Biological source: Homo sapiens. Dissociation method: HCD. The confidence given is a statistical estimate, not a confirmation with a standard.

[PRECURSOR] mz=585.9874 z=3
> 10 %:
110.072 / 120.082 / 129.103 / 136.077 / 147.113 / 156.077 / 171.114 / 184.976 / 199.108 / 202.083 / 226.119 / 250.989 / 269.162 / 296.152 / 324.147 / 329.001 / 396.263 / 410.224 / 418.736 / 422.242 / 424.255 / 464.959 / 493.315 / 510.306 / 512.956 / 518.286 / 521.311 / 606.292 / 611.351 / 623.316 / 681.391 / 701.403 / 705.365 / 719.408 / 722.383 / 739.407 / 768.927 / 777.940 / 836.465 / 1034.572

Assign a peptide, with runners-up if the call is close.
SNPPGLGVPTPQTLQLH
Est. probability: 99%

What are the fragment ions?
110.072 H immonium | 156.077 y1 | 171.114 int GL | 199.108 int PT | 202.083 b2 | 226.119 int PQ | 269.162 y2 | 410.224 y7-NH3++ | 418.736 y7++ | 422.242 int PPGLG | 424.255 int PGLGV | 510.306 y4 | 521.311 int PPGLGV | 606.292 b7-NH3 | 611.351 y5 | 623.316 b7 | 681.391 int PQTLQL | 705.365 b8-NH3 | 722.383 b8 | 739.407 y6 | 768.927 y15-H2O++ | 777.940 y15++ | 836.465 y7 | 1034.572 y9

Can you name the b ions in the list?
b2, b7 and b8.